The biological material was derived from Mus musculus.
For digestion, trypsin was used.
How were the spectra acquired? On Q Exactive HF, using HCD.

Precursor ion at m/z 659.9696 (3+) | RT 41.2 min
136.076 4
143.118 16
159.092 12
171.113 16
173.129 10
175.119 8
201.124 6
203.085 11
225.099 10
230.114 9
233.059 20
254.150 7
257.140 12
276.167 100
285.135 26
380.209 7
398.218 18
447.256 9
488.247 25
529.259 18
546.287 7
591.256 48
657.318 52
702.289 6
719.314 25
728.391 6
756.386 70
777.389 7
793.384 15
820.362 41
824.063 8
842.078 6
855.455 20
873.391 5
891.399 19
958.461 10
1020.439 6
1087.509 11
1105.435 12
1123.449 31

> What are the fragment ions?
{"175.119": "y1 +R", "276.167": "y2 +T", "488.247": "y4 +PD", "591.256": "y5 +C", "719.314": "y6 +Q", "820.362": "y7 +T", "891.399": "y8 +A", "1020.439": "y9 +E", "1123.449": "y10 +C", "285.135": "b2 +HF", "398.218": "b3 +I", "529.259": "b4 +M", "657.318": "b5 +Q", "756.386": "b6 +V", "855.455": "b7 +V", "958.461": "b8 +C", "1087.509": "b9 +E", "702.289": "y6-NH3", "873.391": "y8-H2O", "1105.435": "y10-H2O", "380.209": "b3-H2O", "257.140": "a2", "728.391": "a6", "203.085": "internal VC", "230.114": "internal TQ", "233.059": "internal CE"}

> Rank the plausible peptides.
HFIMQVVCEATQCPDTR (0.99)

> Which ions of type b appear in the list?
b2, b3, b4, b5, b6, b7, b8 and b9.

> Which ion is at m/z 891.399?
mz=891.399; ion=y8; description=the last 8 residues (ATQCPDTR), charge 1+

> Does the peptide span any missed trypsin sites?
Count: 0.

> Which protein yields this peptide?
Importin subunit beta-1 (Kpnb1, P70168), residues 216 to 232.